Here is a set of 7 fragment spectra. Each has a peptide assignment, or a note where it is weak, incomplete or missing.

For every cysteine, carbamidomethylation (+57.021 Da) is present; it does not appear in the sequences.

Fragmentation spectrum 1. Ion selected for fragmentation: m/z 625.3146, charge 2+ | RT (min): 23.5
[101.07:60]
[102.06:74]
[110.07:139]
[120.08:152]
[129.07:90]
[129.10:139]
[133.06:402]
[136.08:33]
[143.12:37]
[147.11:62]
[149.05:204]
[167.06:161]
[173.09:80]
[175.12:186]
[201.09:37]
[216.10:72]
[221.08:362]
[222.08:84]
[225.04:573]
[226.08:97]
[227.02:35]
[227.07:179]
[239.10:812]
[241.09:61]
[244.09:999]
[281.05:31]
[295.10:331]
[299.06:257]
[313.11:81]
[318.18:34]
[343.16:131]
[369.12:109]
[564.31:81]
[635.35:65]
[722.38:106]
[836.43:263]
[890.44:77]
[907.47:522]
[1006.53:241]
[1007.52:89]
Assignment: DQVANSAFVE(+14.02)R
Assignment confidence: good, 90%
Precursor error: +3.8 ppm; Share of listed intensity explained: 43%; Bonds covered: 8 of 10; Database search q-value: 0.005
Matched peaks: Q immonium 101.07 | F immonium 120.08 | y1+ 175.12 | a2+ 216.10 | b2-H2O+ 226.08 | b2-NH3+ 227.07 | b2+ 244.09 | y2+ 318.18 | b3+ 343.16 | y4+ 564.31 | y5+ 635.35 | y6+ 722.38 | y7+ 836.43 | y8-NH3+ 890.44 | y8+ 907.47 | y9+ 1006.53

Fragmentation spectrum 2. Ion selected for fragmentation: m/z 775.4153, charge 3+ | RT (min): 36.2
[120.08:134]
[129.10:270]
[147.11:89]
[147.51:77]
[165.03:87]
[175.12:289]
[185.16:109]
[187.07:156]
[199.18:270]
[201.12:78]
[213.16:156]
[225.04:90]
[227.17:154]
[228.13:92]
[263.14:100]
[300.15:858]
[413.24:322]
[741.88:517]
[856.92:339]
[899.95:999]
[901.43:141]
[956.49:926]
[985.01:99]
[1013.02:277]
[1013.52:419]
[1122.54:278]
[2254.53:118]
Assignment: ADLLLSTQPGREEGSPLE(+14.02)LER
Assignment confidence: speculative, 10%
Could also be: ADLLLSTQPGREEGSPLELE(+14.02)R (speculative, 10%); ADLLLSTQPGRE(+14.02)EGSPLELER (speculative, 10%); ADLLLSTQPGREE(+14.02)GSPLELER (speculative, 10%)
Matched peaks (top candidate): y1+ 175.12 | b2+ 187.07 | int LL-CO 199.18 | int LS 201.12 | int LL 227.17 | b3+ 300.15 | b4+ 413.24 | y13++ 741.88 | y16++ 899.95 | y17++ 956.49 | y18++ 1013.02 | y18++ isotope 1013.52

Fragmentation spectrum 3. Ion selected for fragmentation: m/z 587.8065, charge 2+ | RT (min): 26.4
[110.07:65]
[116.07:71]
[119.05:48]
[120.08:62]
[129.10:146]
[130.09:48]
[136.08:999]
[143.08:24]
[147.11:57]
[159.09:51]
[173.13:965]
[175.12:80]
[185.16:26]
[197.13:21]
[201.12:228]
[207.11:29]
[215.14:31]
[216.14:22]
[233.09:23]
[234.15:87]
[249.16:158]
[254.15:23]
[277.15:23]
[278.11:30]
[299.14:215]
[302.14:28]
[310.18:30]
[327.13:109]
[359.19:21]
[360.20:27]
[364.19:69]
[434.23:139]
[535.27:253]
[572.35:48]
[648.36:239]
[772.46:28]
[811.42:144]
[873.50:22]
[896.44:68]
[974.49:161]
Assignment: SIYYITGE(+14.02)SK
Assignment confidence: good, 90%
Precursor error: +5.7 ppm; Share of listed intensity explained: 85%; Bonds covered: 7 of 9; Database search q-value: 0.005
Matched peaks: y1-H2O+ 129.10 | y1-NH3+ 130.09 | Y immonium 136.08 | y1+ 147.11 | a2+ 173.13 | int IT-H2O 197.13 | b2+ 201.12 | int IT 215.14 | y2-H2O+ 216.14 | y2+ 234.15 | int IY-CO 249.16 | int IY 277.15 | int YY-CO 299.14 | int TGE(+14.02) 302.14 | int YY 327.13 | y3-H2O+ 359.19 | b3+ 364.19 | y4+ 434.23 | y5+ 535.27 | y6+ 648.36 | y7+ 811.42 | y8+ 974.49

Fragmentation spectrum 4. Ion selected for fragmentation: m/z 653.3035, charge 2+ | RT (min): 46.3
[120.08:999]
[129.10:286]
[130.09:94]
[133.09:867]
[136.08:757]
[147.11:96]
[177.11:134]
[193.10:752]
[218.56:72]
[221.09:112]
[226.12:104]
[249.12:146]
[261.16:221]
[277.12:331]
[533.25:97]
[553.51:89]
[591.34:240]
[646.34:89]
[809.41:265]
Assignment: GYFEYIE(+14.02)ENK
Assignment confidence: tentative, 45%
Could also be: GYFEYIEE(+14.02)NK (tentative, 45%)
Matched peaks (top candidate): F immonium 120.08 | y1-H2O+ 129.10 | y1-NH3+ 130.09 | Y immonium 136.08 | y1+ 147.11 | a2+ 193.10 | b2+ 221.09 | int FE-CO 249.12 | y2+ 261.16 | int FE 277.12 | y4+ 533.25 | y5+ 646.34 | y6+ 809.41

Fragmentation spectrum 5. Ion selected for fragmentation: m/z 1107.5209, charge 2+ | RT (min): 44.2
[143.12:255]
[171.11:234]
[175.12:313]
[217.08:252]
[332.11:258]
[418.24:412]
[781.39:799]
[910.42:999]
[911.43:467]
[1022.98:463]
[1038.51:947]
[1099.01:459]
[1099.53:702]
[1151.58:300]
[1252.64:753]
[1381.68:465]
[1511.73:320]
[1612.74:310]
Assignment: unidentified

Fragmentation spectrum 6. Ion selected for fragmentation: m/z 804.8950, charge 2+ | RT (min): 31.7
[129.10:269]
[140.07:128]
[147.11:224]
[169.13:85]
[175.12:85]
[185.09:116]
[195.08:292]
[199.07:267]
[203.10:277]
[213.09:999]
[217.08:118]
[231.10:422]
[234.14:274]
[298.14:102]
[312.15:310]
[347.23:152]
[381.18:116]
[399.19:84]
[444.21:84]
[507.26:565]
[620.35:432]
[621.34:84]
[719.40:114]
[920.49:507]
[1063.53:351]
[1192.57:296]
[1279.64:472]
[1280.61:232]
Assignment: ETVSEE(+14.02)SNVLCLSK
Assignment confidence: good, 85%
Precursor error: +2.6 ppm; Share of listed intensity explained: 83%; Bonds covered: 11 of 13; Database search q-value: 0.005
Matched peaks: y1-H2O+ 129.10 | y1+ 147.11 | int SE-H2O 199.07 | a2+ 203.10 | b2-H2O+ 213.09 | int SE 217.08 | b2+ 231.10 | y2+ 234.14 | b3-H2O+ 312.15 | y3+ 347.23 | b4-H2O+ 399.19 | int E(+14.02)SNV 444.21 | y4+ 507.26 | y5+ 620.35 | y6+ 719.40 | y8+ 920.49 | y9+ 1063.53 | y10+ 1192.57 | y11+ 1279.64

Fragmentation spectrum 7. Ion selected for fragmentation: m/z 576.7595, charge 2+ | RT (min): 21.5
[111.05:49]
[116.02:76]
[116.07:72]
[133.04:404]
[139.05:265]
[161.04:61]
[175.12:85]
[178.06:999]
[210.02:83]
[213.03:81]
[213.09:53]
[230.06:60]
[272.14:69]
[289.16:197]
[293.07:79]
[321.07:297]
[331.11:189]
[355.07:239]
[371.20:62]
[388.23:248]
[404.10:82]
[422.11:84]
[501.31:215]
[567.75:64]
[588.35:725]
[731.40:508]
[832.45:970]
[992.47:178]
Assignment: CCTE(+14.02)SLVNR
Assignment confidence: good, 90%
Precursor error: -1.6 ppm; Share of listed intensity explained: 66%; Bonds covered: 8 of 8; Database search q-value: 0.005
Matched peaks: a1+ 133.04 | y1+ 175.12 | y2-NH3+ 272.14 | y2+ 289.16 | a2+ 293.07 | b2+ 321.07 | y3-NH3+ 371.20 | y3+ 388.23 | b3-H2O+ 404.10 | b3+ 422.11 | y4+ 501.31 | prec-H2O++ 567.75 | y5+ 588.35 | y6+ 731.40 | y7+ 832.45 | y8+ 992.47

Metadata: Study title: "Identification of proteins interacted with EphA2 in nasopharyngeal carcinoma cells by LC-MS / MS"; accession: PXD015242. The sample analysed here came from Homo sapiens. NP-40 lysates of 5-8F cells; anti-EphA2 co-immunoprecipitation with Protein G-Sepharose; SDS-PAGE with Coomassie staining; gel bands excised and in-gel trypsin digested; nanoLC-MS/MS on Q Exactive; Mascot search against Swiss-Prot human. Cleaved with trypsin. Run on Q Exactive, fragmented with HCD.